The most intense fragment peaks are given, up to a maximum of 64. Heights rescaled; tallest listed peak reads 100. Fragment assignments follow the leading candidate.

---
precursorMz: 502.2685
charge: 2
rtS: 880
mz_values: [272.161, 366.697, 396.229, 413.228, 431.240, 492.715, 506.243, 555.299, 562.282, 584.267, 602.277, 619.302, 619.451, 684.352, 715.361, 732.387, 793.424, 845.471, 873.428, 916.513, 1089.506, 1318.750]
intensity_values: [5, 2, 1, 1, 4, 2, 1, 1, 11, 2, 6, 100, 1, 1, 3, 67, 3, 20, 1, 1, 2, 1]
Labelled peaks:
431.240 y3
562.282 y4
619.302 y5
732.387 y6
366.697 y6²⁺
845.471 y7
916.513 y8
272.161 b3
413.228 y3-H2O
602.277 y5-NH3
715.361 y6-NH3
555.299 b6-H2O
Possible identities:
  SALIGMQQR | 90%
Mods: none | Precursor mass error: -5.6 ppm | Matched intensity: 93% | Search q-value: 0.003 | Neutral mass: 1002.522 Da

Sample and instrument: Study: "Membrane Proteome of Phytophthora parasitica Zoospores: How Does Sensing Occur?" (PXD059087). Source organism: Phytophthora nicotianae. The sample: material: zoospore flagella membrane fraction; time: zoospore stage; medium: V8 liquid medium, then 2% water agar for 7 days, zoospores released in water; extract: membrane-enriched (Mem-PER), SDS-PAGE gel band in-gel tryptic digest. enzyme=trypsin. MS/MS acquired on timsTOF Pro.